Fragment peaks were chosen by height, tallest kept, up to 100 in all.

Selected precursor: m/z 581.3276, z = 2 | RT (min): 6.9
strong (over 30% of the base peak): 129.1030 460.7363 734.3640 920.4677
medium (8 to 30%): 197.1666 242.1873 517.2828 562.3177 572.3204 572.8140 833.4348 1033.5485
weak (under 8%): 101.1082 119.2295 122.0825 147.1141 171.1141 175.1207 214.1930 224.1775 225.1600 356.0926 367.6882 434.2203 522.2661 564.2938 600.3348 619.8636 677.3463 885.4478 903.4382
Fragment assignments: [(175.1207, "y(1)+ +R"), (434.2203, "y(4)+ +MAG"), (562.3177, "y(5)+ +K"), (677.3463, "y(6)+ +D"), (734.3640, "y(7)+ +G"), (367.6882, "y(7)++"), (833.4348, "y(8)+ +V"), (920.4677, "y(9)+ +S"), (460.7363, "y(9)++"), (1033.5485, "y(10)+ +I"), (517.2828, "y(10)++"), (242.1873, "b(2)+ +KI"), (600.3348, "b(6)+"), (903.4382, "y(9)-NH3+"), (224.1775, "b(2)-H2O+"), (225.1600, "b(2)-NH3+"), (101.1082, "a(1)+"), (214.1930, "a(2)+"), (572.3204, "precursor-H2O++"), (572.8140, "precursor-NH3++")]
Suggested sequence: KISVGDKMAGR
P(correct): 0.99
Close rivals: none close
Mods: none; Calculated mass: 1160.6336 Da; Error: +6.1 ppm; Intensity explained: 77%; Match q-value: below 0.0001; Source protein: DNA-directed RNA polymerase subunit beta (rpoB, A0A8S0VVU2); Location: 822-832; Organism: Acididesulfobacillus acetoxydans; Neutral mass: 1160.641 Da; Order not shown by the fragments: M8-G10

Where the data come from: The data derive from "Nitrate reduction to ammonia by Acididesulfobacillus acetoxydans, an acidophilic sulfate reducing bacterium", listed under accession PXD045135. Biological source: Acididesulfobacillus acetoxydans. Sample details: strain: DSM 29876; material: cells; medium: anoxic basal medium with glycerol and yeast extract; time: mid-exponential phase; treatment: nitrate as electron acceptor (20 mM nitrate). Protein cleavage by trypsin. Acquisition details: instrument Orbitrap Exploris 480, fragmentation HCD.